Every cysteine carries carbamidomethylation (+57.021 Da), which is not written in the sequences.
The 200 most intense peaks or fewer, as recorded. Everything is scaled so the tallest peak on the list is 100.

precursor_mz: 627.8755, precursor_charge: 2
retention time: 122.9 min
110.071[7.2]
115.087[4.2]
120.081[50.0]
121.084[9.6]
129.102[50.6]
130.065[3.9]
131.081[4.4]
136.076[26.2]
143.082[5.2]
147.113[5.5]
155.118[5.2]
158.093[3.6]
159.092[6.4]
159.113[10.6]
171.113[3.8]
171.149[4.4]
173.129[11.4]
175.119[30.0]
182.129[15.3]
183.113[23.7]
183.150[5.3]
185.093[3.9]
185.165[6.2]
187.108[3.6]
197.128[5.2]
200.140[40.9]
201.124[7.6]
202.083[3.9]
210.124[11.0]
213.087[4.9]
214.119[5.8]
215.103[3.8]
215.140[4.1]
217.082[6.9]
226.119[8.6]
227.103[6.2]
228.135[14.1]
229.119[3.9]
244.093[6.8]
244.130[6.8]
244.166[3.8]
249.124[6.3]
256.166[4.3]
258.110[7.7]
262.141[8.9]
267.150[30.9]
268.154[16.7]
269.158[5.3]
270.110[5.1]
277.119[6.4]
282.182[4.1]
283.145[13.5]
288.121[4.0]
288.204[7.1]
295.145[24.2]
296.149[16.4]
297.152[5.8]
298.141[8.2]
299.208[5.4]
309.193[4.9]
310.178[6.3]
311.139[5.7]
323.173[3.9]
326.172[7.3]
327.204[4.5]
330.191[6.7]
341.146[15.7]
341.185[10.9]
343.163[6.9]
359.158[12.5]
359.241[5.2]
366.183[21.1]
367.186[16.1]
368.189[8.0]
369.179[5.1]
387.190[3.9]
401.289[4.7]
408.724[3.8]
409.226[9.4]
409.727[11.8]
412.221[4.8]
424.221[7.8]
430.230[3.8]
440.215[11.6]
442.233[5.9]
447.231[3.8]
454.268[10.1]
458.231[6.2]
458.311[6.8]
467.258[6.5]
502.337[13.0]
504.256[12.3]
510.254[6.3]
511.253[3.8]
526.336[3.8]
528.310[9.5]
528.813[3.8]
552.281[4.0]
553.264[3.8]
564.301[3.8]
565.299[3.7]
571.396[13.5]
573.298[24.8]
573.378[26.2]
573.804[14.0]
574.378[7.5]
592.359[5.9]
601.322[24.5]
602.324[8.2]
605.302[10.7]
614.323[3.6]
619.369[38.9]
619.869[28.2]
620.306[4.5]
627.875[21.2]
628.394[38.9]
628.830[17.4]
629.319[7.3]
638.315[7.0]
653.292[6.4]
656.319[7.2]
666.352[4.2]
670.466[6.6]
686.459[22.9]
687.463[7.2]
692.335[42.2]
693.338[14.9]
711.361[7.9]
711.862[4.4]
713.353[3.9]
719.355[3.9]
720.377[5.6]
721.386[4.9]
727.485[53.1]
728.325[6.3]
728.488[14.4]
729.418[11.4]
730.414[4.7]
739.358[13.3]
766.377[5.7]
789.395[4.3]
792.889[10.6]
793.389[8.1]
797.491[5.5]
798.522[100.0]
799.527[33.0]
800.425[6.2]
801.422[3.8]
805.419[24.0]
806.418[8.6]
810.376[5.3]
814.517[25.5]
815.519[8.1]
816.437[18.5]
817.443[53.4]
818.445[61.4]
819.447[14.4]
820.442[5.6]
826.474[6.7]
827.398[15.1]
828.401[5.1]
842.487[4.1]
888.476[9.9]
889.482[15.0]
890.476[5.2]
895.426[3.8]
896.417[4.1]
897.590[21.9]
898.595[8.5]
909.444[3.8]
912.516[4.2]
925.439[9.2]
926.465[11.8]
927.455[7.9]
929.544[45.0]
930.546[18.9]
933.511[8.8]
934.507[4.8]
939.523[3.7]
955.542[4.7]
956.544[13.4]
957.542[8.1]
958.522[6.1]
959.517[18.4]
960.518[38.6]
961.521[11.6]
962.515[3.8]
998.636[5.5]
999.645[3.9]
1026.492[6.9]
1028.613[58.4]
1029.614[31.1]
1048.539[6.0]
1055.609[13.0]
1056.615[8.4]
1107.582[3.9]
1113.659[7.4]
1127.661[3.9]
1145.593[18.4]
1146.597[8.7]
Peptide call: AKVNIKPLEDK
Estimated confidence: good
Could also be: nothing close
Calculated monoisotopic mass: 1253.7343 Da | Error: +1.7 ppm | Source protein: Co-chaperonin GroES (groES, P9WPE5) | Protein positions: 2-12 | Protein's organism: Mycobacterium tuberculosis | Neutral mass: 1253.736 Da
Marked peaks: [(129.102, "y1-18"), (147.113, "y1"), (182.129, "b2-18"), (183.113, "b2-17"), (200.140, "b2"), (244.130, "y2-18"), (262.141, "y2"), (282.182, "b3-17"), (299.208, "b3"), (526.336, "b5"), (528.310, "y9(2+)"), (528.813, "y9(2+) M+1"), (592.359, "y10(2+)"), (601.322, "y5"), (602.324, "y5 M+1"), (619.369, "prec-17(2+)"), (619.869, "prec-17(2+) M+1"), (627.875, "prec(2+)"), (729.418, "y6"), (939.523, "y8-17"), (956.544, "y8"), (957.542, "y8 M+1"), (1055.609, "y9"), (1056.615, "y9 M+1")]
Looks chimeric with: AADTVAGVLVALR/2 at m/z 628.37, with b2 143.082, y1 175.119, b3 258.110, y2 288.204, b4 359.158, y3 359.241, y4 458.311, y5 571.396, y6 670.466, y7 727.485, y8 798.522, y9 897.590, y10 998.636, y11 1113.659

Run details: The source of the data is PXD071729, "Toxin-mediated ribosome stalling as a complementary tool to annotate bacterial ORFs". This sample is of Mycobacterium tuberculosis H37Rv origin. The digestion used trypsin. Measurements were performed with Orbitrap Eclipse as the instrument.